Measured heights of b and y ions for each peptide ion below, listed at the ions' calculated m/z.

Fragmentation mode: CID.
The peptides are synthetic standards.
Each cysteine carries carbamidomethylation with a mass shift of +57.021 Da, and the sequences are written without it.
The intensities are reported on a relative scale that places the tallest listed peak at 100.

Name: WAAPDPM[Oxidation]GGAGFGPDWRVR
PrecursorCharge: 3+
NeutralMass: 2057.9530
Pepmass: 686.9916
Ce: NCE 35
mz_array: [258.124, 274.187, 308.688, 329.161, 366.201, 426.214, 430.288, 443.238, 516.772, 541.241, 545.283, 580.802, 616.368, 637.823, 638.293, 711.341, 731.395, 759.867, 785.329, 817.381, 828.448, 842.350, 865.907, 885.469, 893.394, 899.372, 901.426, 936.944, 942.928, 970.409, 1027.430, 1032.537, 1089.559, 1160.596, 1174.499, 1217.617, 1443.600]
intensity_array: [6, 1, 2, 9, 1, 1, 1, 1, 1, 3, 1, 1, 3, 2, 2, 1, 1, 43, 2, 3, 1, 2, 100, 1, 1, 2, 51, 14, 1, 1, 1, 1, 1, 1, 1, 1, 1]
annotation: ["b2", "y2", "y4 2+", "b3", "y5 2+", "b4", "y3", "y7 2+", "y8 2+", "b5", "y9 2+", "y10 2+", "y4", "y12 2+", "b6", "y13 2+", "y5", "y14 2+", "b7", "y15 2+", "y6", "b8", "y16 2+", "y7", "b17 2+", "b9", "y17 2+", "y18 2+", "b18 2+", "b10", "b11", "y8", "y9", "y10", "b12", "y11", "b15"]

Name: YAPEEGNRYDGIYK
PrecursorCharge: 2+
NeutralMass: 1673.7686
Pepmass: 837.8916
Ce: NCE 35
mz_array: [235.108, 310.176, 332.160, 423.260, 457.740, 461.203, 480.282, 540.741, 543.272, 590.246, 595.309, 607.794, 626.765, 647.267, 672.315, 683.307, 720.841, 756.360, 758.372, 761.310, 764.839, 914.473, 917.411, 1028.516, 1080.474, 1085.537, 1195.501, 1214.580, 1252.523, 1343.623, 1365.607, 1440.675, 1511.713, 1528.670]
intensity_array: [1, 6, 1, 1, 1, 1, 17, 1, 1, 1, 2, 8, 1, 1, 1, 2, 100, 5, 2, 1, 1, 1, 2, 1, 2, 7, 25, 3, 2, 1, 16, 4, 1, 5]
annotation: ["b2", "y2", "b3", "y3", "y7 2+", "b4", "y4", "b9 2+", "y9 2+", "b5", "y5", "y10 2+", "b11 2+", "b6", "y11 2+", "b12 2+", "y12 2+", "y13 2+", "y6", "b7", "b13 2+", "y7", "b8", "y8", "b9", "y9", "b10", "y10", "b11", "y11", "b12", "y12", "y13", "b13"]

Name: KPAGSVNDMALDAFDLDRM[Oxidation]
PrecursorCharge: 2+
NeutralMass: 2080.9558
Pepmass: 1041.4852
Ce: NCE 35
mz_array: [297.192, 322.154, 354.214, 437.181, 441.246, 486.234, 540.314, 550.265, 556.258, 600.290, 654.357, 657.297, 665.292, 709.343, 714.810, 769.384, 812.361, 821.366, 823.398, 864.882, 880.912, 883.398, 893.393, 900.424, 928.911, 958.962, 971.461, 977.438, 998.425, 1084.546, 1111.509, 1182.546, 1199.573, 1270.610, 1313.586, 1417.678, 1428.613, 1532.705, 1542.656, 1641.725, 1645.789, 1728.757, 1760.816, 1785.778, 1856.815, 1916.917, 1953.868]
intensity_array: [1, 10, 2, 6, 3, 21, 8, 33, 1, 1, 7, 3, 11, 1, 1, 75, 12, 3, 1, 1, 1, 100, 8, 12, 21, 28, 12, 57, 23, 15, 15, 32, 85, 7, 71, 9, 10, 31, 14, 4, 4, 3, 17, 21, 12, 1, 1]
annotation: ["b3", "y2", "b4", "y3", "b5", "b10 2+", "b6", "y4", "y9 2+", "b12 2+", "b7", "y11 2+", "y5", "b14 2+", "y12 2+", "b8", "y6", "y14 2+", "b16 2+", "y15 2+", "b17 2+", "y7", "y16 2+", "b9", "y17 2+", "b18 2+", "b10", "y18 2+", "y8", "b11", "y9", "y10", "b12", "b13", "y11", "b14", "y12", "b15", "y13", "y14", "b16", "y15", "b17", "y16", "y17", "b18", "y18"]

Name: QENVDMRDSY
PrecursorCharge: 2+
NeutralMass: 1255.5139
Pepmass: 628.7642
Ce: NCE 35
mz_array: [182.081, 258.108, 269.113, 336.145, 372.151, 384.140, 437.198, 443.192, 471.220, 494.711, 500.214, 538.227, 540.241, 564.735, 586.247, 671.282, 717.287, 786.309, 873.388, 885.377, 988.415, 999.420, 1075.447, 1128.463]
intensity_array: [5, 5, 5, 1, 3, 3, 1, 2, 6, 3, 5, 27, 31, 2, 10, 45, 3, 100, 3, 11, 4, 18, 4, 2]
annotation: ["y1", "b2", "y2", "y5 2+", "b3", "y3", "b7 2+", "y7 2+", "b4", "b8 2+", "y8 2+", "b9 2+", "y4", "y9 2+", "b5", "y5", "b6", "y6", "b7", "y7", "b8", "y8", "b9", "y9"]

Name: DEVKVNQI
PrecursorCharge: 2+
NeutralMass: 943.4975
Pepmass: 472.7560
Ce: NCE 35
mz_array: [132.102, 236.624, 245.077, 260.160, 286.158, 343.179, 344.145, 350.721, 374.203, 407.209, 472.240, 473.272, 571.309, 601.367, 685.352, 700.435, 813.410, 829.478]
intensity_array: [1, 1, 99, 10, 1, 4, 44, 1, 14, 100, 1, 1, 18, 56, 24, 84, 78, 1]
annotation: ["y1", "b4 2+", "b2", "y2", "b5 2+", "b6 2+", "b3", "y6 2+", "y3", "b7 2+", "b4", "y4", "b5", "y5", "b6", "y6", "b7", "y7"]

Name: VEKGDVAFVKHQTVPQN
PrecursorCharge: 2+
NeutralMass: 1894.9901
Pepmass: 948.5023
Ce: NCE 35
mz_array: [357.213, 358.172, 457.241, 476.254, 525.788, 529.262, 537.303, 558.288, 628.330, 669.862, 684.375, 686.347, 699.367, 720.386, 769.920, 770.399, 818.446, 823.406, 834.447, 846.436, 882.476, 898.968, 1050.569, 1073.599, 1197.637, 1210.658, 1268.675, 1338.716, 1367.743, 1439.764, 1482.770, 1538.833, 1539.791]
intensity_array: [1, 44, 3, 1, 1, 7, 1, 1, 7, 4, 1, 2, 7, 1, 26, 26, 4, 11, 20, 8, 28, 1, 6, 10, 7, 1, 7, 4, 6, 5, 1, 99, 100]
annotation: ["b3", "y3", "y4", "y8 2+", "y9 2+", "b5", "b10 2+", "y5", "b6", "b12 2+", "y12 2+", "y6", "b7", "b13 2+", "b14 2+", "y14 2+", "b15 2+", "y7", "y15 2+", "b8", "b16 2+", "y16 2+", "y9", "b10", "y10", "b11", "y11", "b12", "y12", "b13", "y13", "b14", "y14"]

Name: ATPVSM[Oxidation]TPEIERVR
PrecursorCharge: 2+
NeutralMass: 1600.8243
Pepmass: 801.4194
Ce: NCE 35
mz_array: [270.145, 274.187, 369.213, 430.288, 449.759, 456.245, 500.283, 559.331, 573.800, 603.281, 617.316, 672.415, 704.328, 714.364, 715.377, 898.510, 930.424, 999.558, 1146.594, 1172.550, 1233.626, 1328.651, 1332.694, 1427.720, 1429.747]
intensity_array: [2, 10, 10, 66, 38, 11, 29, 20, 16, 5, 19, 88, 18, 20, 100, 57, 16, 20, 5, 9, 5, 19, 4, 40, 3]
annotation: ["b3", "y2", "b4", "y3", "y7 2+", "b5", "y8 2+", "y4", "y9 2+", "b6", "y10 2+", "y5", "b7", "b13 2+", "y12 2+", "y7", "b9", "y8", "y9", "b11", "y10", "b12", "y11", "b13", "y12"]

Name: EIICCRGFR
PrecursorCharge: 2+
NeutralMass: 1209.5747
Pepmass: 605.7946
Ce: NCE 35
mz_array: [175.119, 243.134, 268.159, 322.187, 348.174, 356.218, 379.209, 428.189, 445.205, 484.731, 516.249, 535.310, 541.273, 676.279, 695.341, 832.380, 855.371, 889.402, 968.455, 1036.470, 1081.539]
intensity_array: [6, 10, 1, 3, 5, 5, 20, 8, 1, 10, 3, 3, 100, 1, 4, 12, 4, 4, 3, 21, 1]
annotation: ["y1", "b2", "y4 2+", "y2", "y5 2+", "b3", "y3", "y6 2+", "b7 2+", "y7 2+", "b4", "y4", "y8 2+", "b5", "y5", "b6", "y6", "b7", "y7", "b8", "y8"]

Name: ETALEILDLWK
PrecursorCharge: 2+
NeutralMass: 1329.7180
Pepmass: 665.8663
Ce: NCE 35
mz_array: [231.098, 302.135, 333.192, 415.219, 446.276, 458.761, 515.303, 544.261, 550.821, 561.303, 601.345, 657.345, 674.387, 770.429, 787.471, 885.456, 916.514, 998.540, 1029.598, 1100.635, 1184.620, 1201.683]
intensity_array: [2, 5, 15, 8, 15, 1, 9, 13, 6, 87, 2, 17, 79, 28, 100, 7, 84, 7, 15, 15, 18, 1]
annotation: ["b2", "b3", "y2", "b4", "y3", "y7 2+", "y8 2+", "b5", "y9 2+", "y4", "y10 2+", "b6", "y5", "b7", "y6", "b8", "y7", "b9", "y8", "y9", "b10", "y10"]

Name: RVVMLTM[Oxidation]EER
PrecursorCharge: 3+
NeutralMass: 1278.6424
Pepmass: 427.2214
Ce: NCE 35
mz_array: [175.119, 217.106, 243.646, 256.177, 290.623, 300.189, 304.162, 341.147, 350.712, 355.245, 397.689, 433.204, 463.210, 486.286, 488.751, 512.744, 553.273, 562.278, 580.240, 599.370, 681.287, 700.417, 794.371, 847.453]
intensity_array: [13, 5, 3, 3, 27, 19, 20, 100, 78, 16, 20, 30, 8, 48, 13, 4, 16, 5, 61, 56, 39, 11, 4, 1]
annotation: ["y1", "y3 2+", "b4 2+", "b2", "y4 2+", "b5 2+", "y2", "y5 2+", "b6 2+", "b3", "y6 2+", "y3", "y7 2+", "b4", "b8 2+", "y8 2+", "b9 2+", "y9 2+", "y4", "b5", "y5", "b6", "y6", "b7"]

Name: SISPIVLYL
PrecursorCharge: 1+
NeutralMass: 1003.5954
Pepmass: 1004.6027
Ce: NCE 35
mz_array: [295.165, 408.249, 498.292, 507.318, 597.361, 710.445, 717.455, 804.487, 873.508]
intensity_array: [1, 1, 4, 5, 32, 44, 47, 31, 100]
annotation: ["y2", "y3", "b5", "y4", "b6", "b7", "y6", "y7", "b8"]

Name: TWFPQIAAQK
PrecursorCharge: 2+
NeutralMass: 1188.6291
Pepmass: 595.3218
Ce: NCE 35
mz_array: [275.171, 288.134, 329.698, 346.208, 378.224, 417.246, 435.203, 451.758, 530.330, 532.255, 658.388, 660.314, 755.441, 773.398, 844.435, 902.509, 915.472, 1043.531, 1088.589]
intensity_array: [1, 54, 1, 4, 2, 7, 35, 28, 2, 1, 2, 1, 91, 4, 3, 100, 2, 3, 1]
annotation: ["y2", "b2", "y6 2+", "y3", "y7 2+", "y4", "b3", "y8 2+", "y5", "b4", "y6", "b5", "y7", "b6", "b7", "y8", "b8", "b9", "y9"]

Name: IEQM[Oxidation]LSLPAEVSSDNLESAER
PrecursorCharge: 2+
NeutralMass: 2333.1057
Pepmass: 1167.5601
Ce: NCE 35
mz_array: [371.193, 375.199, 462.231, 518.228, 554.249, 591.273, 603.784, 631.312, 668.305, 703.823, 704.357, 718.344, 752.350, 818.400, 831.428, 852.408, 908.950, 928.481, 933.427, 982.467, 999.518, 1020.459, 1046.497, 1107.491, 1111.018, 1128.561, 1206.560, 1227.629, 1314.661, 1335.602, 1401.693, 1406.639, 1503.692, 1516.720, 1616.776, 1630.763, 1703.808, 1743.847, 1816.892, 1872.890, 1959.922, 1963.928]
intensity_array: [1, 1, 3, 1, 1, 3, 1, 2, 1, 1, 2, 3, 1, 5, 14, 1, 1, 1, 3, 2, 1, 6, 7, 21, 3, 2, 9, 4, 1, 6, 1, 2, 100, 2, 12, 1, 8, 2, 2, 1, 1, 1]
annotation: ["b3", "y3", "y4", "b4", "y10 2+", "y5", "y11 2+", "b5", "y12 2+", "y13 2+", "y6", "b6", "y14 2+", "y7", "b7", "y16 2+", "y17 2+", "b8", "y8", "y18 2+", "b9", "y9", "y19 2+", "y10", "y20 2+", "b10", "y11", "b11", "b12", "y12", "b13", "y13", "y14", "b14", "y15", "b15", "y16", "b16", "y17", "b17", "b18", "y18"]